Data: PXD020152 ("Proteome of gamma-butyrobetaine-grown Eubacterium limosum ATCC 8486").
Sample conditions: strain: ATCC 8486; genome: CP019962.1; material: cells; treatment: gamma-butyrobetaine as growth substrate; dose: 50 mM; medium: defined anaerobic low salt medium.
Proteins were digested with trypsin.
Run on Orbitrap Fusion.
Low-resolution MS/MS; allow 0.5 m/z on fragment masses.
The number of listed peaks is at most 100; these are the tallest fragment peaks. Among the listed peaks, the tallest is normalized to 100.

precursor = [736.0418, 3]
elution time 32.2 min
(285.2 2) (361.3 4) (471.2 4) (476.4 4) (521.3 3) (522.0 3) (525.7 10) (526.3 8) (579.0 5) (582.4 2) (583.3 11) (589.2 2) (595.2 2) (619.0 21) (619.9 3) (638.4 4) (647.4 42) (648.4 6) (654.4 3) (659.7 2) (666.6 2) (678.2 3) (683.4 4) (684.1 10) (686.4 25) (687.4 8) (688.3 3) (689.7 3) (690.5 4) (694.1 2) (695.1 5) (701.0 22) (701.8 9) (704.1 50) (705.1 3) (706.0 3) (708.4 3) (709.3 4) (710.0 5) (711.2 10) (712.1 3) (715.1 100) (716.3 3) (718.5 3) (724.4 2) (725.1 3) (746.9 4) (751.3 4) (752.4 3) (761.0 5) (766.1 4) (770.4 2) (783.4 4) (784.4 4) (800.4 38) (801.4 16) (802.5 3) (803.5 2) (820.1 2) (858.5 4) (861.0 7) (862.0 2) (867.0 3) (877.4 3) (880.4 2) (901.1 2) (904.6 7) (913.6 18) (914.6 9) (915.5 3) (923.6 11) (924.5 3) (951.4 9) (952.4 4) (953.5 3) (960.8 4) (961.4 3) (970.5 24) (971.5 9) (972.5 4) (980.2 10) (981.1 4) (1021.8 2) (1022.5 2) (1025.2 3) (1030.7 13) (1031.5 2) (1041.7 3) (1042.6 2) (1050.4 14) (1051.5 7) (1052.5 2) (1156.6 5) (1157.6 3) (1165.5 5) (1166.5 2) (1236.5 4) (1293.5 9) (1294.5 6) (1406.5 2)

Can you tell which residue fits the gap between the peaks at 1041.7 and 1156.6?
Gap 114.9: aspartate (D), residue mass 115.0.

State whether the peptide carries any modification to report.
Yes, it carries oxidation on M4.

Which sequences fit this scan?
- IVNM[Oxidation]NYEAVDAGINPDILTK (prob. 99%)

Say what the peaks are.
- 361.3: y3
- 521.3: y10^2+
- 525.7: b9^2+
- 579.0: y11^2+
- 583.3: b10^2+
- 619.0: b11^2+
- 647.4: b12^2+
- 686.4: y6
- 687.4: y6 isotope
- 704.1: b13^2+
- 751.3: b6
- 800.4: y7
- 801.4: y7 isotope
- 880.4: b7
- 913.6: y8
- 914.6: y8 isotope
- 923.6: b17^2+
- 951.4: b8
- 970.5: y9
- 971.5: y9 isotope
- 980.2: b18^2+
- 1030.7: b19^2+
- 1041.7: y10
- 1050.4: b9
- 1051.5: b9 isotope
- 1156.6: y11
- 1157.6: y11 isotope
- 1165.5: b10
- 1166.5: b10 isotope
- 1236.5: b11
- 1293.5: b12
- 1294.5: b12 isotope

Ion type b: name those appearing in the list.
b6, b7, b8, b9, b10, b11, b12, b13, b17, b18 and b19.

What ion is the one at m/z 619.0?
The peak at m/z 619.0 comes from b11^2+, that is, the first 11 residues (IVNMNYEAVDA), charge 2+.